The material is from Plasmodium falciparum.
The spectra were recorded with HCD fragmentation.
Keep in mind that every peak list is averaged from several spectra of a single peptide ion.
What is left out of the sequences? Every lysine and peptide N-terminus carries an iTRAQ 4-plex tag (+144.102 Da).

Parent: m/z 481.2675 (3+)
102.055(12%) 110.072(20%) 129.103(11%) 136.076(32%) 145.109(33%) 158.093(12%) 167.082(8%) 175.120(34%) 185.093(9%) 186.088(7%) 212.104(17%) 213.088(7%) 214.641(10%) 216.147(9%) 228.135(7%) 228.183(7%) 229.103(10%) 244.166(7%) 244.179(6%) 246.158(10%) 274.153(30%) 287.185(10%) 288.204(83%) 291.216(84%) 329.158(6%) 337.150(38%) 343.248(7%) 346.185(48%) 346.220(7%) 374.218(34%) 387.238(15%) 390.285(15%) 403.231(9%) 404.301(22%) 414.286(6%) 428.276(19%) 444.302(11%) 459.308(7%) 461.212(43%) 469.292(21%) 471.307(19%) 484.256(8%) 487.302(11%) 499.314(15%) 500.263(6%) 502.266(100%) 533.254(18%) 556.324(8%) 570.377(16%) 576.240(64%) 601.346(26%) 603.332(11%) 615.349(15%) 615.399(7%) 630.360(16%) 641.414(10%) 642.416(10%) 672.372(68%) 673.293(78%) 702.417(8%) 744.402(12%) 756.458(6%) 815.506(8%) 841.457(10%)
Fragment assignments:
  145.109 cleaved tag
  158.093 y1-NH3
  175.120 y1
  216.147 b1
  287.185 b2
  288.204 y2
  346.220 a3
  374.218 b3
  403.231 y3
  459.308 a4
  469.292 b4-H2O
  487.302 b4
  601.346 b5
  630.360 y5
  744.402 y6
  841.457 y7
Hits:
* AASLNPNNLDIR (firm)
PTMs: only the fixed ones
Bonds covered: 10 of 11